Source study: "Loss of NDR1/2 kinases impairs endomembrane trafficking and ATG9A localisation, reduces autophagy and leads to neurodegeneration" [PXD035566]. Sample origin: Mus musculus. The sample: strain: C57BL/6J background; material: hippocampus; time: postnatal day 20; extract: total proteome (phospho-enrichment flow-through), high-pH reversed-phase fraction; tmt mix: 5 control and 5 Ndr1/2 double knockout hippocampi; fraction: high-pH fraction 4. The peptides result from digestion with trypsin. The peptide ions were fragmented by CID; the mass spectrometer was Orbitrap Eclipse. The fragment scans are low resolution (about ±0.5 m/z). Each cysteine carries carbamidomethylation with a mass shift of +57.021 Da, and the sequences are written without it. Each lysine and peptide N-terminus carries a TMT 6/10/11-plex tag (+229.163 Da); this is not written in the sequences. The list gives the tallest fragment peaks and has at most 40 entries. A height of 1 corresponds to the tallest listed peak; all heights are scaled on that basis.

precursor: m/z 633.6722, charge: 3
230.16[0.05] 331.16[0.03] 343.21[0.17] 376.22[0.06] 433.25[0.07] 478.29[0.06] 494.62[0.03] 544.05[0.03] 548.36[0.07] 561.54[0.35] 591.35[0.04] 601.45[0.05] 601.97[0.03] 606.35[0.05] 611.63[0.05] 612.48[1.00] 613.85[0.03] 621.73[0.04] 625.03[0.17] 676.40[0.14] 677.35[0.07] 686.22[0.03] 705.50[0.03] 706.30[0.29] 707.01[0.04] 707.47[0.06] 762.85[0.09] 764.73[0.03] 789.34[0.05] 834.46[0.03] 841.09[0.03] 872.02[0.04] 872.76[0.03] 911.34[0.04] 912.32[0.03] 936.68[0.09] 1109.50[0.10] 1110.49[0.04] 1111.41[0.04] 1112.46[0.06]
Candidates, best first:
- RAIDGVM(+15.99)FSEGDK (99%)
Calculated monoisotopic mass: 1897.9973 Da
Mass error: -1.4 ppm
Explained intensity: 15%
Bonds covered: 4 of 12
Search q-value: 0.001
Protein: Neural cell adhesion molecule 2 (Ncam2, O35136)
Position in protein: 336-348
Taxon: Mus musculus
Annotated peaks:
230.16[0.05] [unknown] 331.16[0.03] [unknown] 343.21[0.17] [b4^2] 376.22[0.06] [y1] 433.25[0.07] [unknown] 478.29[0.06] [unknown] 494.62[0.03] [unknown] 544.05[0.03] [unknown] 548.36[0.07] [y3] 561.54[0.35] [unknown] 591.35[0.04] [unknown] 601.45[0.05] [unknown] 601.97[0.03] [unknown] 606.35[0.05] [unknown] 611.63[0.05] [unknown] 612.48[1.00] [unknown] 613.85[0.03] [unknown] 621.73[0.04] [unknown] 625.03[0.17] [unknown] 676.40[0.14] [b10^2] 677.35[0.07] [unknown] 686.22[0.03] [unknown] 705.50[0.03] [unknown] 706.30[0.29] [unknown] 707.01[0.04] [unknown] 707.47[0.06] [unknown] 762.85[0.09] [b12^2] 764.73[0.03] [unknown] 789.34[0.05] [unknown] 834.46[0.03] [unknown] 841.09[0.03] [unknown] 872.02[0.04] [unknown] 872.76[0.03] [unknown] 911.34[0.04] [y6] 912.32[0.03] [unknown] 936.68[0.09] [unknown] 1109.50[0.10] [unknown] 1110.49[0.04] [unknown] 1111.41[0.04] [unknown] 1112.46[0.06] [unknown]